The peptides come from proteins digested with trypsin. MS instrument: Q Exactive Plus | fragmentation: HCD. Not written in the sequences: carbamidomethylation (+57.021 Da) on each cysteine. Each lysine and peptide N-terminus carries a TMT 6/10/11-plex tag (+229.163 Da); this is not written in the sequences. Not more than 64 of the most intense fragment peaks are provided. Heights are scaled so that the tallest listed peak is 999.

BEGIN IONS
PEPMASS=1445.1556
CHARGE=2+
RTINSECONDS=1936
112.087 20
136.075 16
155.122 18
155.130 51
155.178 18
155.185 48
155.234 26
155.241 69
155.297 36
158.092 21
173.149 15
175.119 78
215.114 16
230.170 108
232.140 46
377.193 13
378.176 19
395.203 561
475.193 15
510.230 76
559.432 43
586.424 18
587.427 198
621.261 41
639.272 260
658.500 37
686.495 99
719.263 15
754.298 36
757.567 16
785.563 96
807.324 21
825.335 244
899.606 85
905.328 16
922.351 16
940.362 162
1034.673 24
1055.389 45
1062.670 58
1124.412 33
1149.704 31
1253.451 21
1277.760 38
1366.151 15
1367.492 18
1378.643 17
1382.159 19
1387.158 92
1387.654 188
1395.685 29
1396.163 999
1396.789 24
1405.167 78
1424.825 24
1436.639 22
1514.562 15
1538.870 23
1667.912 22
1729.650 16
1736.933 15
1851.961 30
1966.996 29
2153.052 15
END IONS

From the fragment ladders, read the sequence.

The precursor at m/z 1445.1556, charge 2+, has a neutral mass of 2888.297 Da.

y-ion series, C-terminus onward, starting at 19.018 (water plus a proton):
y1 175.119: +156.101 = R
y2 232.140: +57.021 = G
y3 395.203: +163.063 = Y
y4 510.230: +115.027 = D
y5 639.272: +129.042 = E
y6 754.298: +115.026 = D
y7 825.335: +71.037 = A
y8 940.362: +115.027 = D
y9 1055.389: +115.027 = D
Final y -> MH+: 1833.91 = a gap of unknown composition

b series (read from the N-terminus; start 1.007, a proton):
b1 587.427: +586.420 = K(+229.16) with the terminal +229.16
b2 686.495: +99.068 = V
b3 785.563: +99.068 = V
b4 899.606: +114.043 = N
b5 1062.670: +163.064 = Y
b6 1149.704: +87.034 = S
b7 1277.760: +128.056 = Q
b8 1424.825: +147.065 = F
b9 1538.870: +114.045 = N
b10 1667.912: +129.042 = E

From b 1667.912, y 1055.389 and the neutral mass: 167.01 = S(+79.97)

This spectrum was matched to KVVNYSQFNES[Phospho]DDADEDYGR, which has a computed mass of 2888.291 Da.

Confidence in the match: 99%
Peak assignments:
175.12 y1
232.14 y2
395.20 y3
510.23 y4
639.27 y5
754.30 y6
825.34 y7
940.36 y8
1055.39 y9
587.43 b1
686.50 b2
785.56 b3
899.61 b4
1062.67 b5
1149.70 b6
1277.76 b7
1424.83 b8
1538.87 b9
1667.91 b10
158.09 y1-NH3
215.11 y2-NH3
377.19 y3-H2O
378.18 y3-NH3
621.26 y5-H2O
807.32 y7-H2O
922.35 y8-H2O
1124.41 y10-H3PO4
1253.45 y11-H3PO4
1367.49 y12-H3PO4
1514.56 y13-H3PO4
1729.65 y15-H3PO4
1736.93 b11-H3PO4
1851.96 b12-H3PO4
1967.00 b13-H3PO4
2153.05 b15-H3PO4
559.43 a1
658.50 a2
757.57 a3
1034.67 a5
1396.16 p-H3PO4²⁺
1436.64 p-NH3²⁺
112.09 R-NH3 immonium
136.08 Y immonium
230.17 cleaved tag